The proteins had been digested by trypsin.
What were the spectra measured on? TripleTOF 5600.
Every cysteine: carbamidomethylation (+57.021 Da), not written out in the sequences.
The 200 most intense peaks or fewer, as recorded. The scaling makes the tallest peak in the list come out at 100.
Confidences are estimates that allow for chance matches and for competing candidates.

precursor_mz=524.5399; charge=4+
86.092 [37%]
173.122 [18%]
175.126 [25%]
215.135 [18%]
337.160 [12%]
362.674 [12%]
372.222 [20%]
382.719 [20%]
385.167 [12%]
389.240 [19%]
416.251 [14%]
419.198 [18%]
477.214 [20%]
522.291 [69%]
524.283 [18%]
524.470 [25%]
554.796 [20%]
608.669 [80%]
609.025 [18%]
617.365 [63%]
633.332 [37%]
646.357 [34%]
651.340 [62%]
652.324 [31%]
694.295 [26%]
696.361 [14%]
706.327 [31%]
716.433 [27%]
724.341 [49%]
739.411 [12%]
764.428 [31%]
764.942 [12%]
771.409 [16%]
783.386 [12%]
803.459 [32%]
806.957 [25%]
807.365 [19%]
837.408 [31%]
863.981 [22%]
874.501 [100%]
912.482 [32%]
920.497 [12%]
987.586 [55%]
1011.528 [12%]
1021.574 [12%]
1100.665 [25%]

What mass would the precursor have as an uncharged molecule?
2094.130 Da, i.e. (m/z − 1.00728) × 4.

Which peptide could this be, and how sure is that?
ASLPNFLDHIIASVVENKK
Certainty: 99%
Runners-up: none in contention

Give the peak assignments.
617.37 y5, 716.43 y6, 803.46 y7, 874.50 y8, 987.59 y9, 1100.67 y10, 806.96 y14^2, 863.98 y15^2, 608.67 y16^3, 646.36 y17^3, 554.80 b10^2, 372.22 y3-NH3, 724.34 internal PNFLDH

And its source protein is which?
Lysine-specific demethylase 3B (KDM3B, Q7LBC6), residues 1330 to 1348.

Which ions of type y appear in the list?
y5, y6, y7, y8, y9, y10, y14, y15, y16 and y17.

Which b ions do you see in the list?
b10.